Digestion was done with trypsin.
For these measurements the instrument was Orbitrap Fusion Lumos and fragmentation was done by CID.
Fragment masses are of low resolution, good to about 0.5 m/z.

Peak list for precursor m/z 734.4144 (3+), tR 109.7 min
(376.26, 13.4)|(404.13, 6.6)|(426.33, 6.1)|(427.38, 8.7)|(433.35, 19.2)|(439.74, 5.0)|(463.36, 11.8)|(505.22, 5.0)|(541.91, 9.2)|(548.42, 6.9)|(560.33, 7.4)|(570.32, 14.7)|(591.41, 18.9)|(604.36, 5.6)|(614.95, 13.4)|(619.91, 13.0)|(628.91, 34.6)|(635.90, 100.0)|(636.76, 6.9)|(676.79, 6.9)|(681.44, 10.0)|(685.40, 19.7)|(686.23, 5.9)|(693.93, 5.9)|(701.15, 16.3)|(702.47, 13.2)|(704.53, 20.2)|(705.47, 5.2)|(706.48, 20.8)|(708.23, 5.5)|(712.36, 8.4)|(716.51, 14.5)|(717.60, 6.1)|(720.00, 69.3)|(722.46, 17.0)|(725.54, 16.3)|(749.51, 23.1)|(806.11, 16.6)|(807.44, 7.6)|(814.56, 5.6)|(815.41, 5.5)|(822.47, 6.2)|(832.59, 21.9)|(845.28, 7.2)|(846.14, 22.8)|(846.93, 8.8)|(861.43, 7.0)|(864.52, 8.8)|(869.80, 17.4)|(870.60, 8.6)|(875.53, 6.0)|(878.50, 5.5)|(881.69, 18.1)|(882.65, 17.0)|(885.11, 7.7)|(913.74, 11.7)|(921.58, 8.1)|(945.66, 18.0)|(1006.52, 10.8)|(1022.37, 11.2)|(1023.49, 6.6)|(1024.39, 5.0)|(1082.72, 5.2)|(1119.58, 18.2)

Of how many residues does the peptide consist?
The peptide has 15 residues.

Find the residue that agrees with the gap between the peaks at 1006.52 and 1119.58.
With a residue mass of 113.08, leucine or isoleucine (L/I) matches the gap of 113.06.

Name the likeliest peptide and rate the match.
[TMT6plex]-AFC[Carbamidomethyl]QAAQLHLQLQSK[TMT6plex] - 99%

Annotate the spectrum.
376.26 → y1
463.36 → y2
541.91 → y7²⁺
560.33 → b8²⁺
591.41 → y3
619.91 → b9-H2O²⁺
628.91 → b9²⁺
685.40 → b10²⁺
704.53 → y4
705.47 → y4 M+1
749.51 → b11²⁺
806.11 → b12²⁺
807.44 → b5
814.56 → y5-H2O
832.59 → y5
878.50 → b6
913.74 → b14²⁺
945.66 → y6
1006.52 → b7
1082.72 → y7
1119.58 → b8

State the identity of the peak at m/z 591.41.
That peak, m/z 591.41, is y3: the last 3 residues (QSK), charge 1+.